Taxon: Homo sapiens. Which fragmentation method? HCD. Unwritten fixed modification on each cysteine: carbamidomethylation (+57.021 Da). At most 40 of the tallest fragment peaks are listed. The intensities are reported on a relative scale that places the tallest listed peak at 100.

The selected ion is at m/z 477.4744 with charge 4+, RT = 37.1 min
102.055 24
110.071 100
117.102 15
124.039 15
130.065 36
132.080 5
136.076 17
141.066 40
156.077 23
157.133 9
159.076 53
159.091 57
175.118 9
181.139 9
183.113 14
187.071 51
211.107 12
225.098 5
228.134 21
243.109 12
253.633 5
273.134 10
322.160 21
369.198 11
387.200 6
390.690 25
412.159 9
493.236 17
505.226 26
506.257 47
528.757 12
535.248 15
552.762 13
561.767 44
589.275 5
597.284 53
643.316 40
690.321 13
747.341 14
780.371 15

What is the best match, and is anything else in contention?
GEVQNWALNDHHGHRH - confident

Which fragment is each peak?
E immonium 102.055 | H immonium 110.071 | y1 156.077 | a2 159.076 | W immonium 159.091 | b2 187.071 | int VQ 228.134 | int QN 243.109 | y4++ 253.633 | y5++ 322.160 | y6++ 390.690 | y8++ 505.226 | y4 506.257 | y9-H2O++ 552.762 | y9++ 561.767 | y10++ 597.284 | y5 643.316 | y11++ 690.321 | y12++ 747.341 | y6 780.371

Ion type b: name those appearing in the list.
b2.

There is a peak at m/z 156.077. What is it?
Assignment for m/z 156.077: y1, i.e. the last residue (H), charge 1+.

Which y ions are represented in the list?
y1, y4, y5, y6, y8, y9, y10, y11 and y12.

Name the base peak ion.
Ion: H immonium. m/z: 110.071. Corresponds to the immonium ion of histidine.